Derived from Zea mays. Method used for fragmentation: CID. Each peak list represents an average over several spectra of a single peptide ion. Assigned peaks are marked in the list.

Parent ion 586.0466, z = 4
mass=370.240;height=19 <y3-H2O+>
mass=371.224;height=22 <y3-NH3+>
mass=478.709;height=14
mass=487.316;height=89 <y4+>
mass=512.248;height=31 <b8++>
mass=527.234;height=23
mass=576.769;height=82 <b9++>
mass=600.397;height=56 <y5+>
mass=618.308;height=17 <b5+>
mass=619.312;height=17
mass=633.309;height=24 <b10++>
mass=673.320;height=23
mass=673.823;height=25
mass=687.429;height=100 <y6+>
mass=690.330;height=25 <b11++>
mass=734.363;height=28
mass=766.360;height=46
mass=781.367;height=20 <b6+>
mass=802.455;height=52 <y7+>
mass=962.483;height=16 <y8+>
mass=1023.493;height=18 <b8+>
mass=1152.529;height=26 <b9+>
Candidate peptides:
1. VPHFHYLEEINC(cam)DSLVQLK: firm, 99%
Calculated mass: 2340.1573 Da
Matched intensity: 77%
Bond coverage: 10 of 18
Stretches of unproven order: V1-H5, L7-E8, V16-K19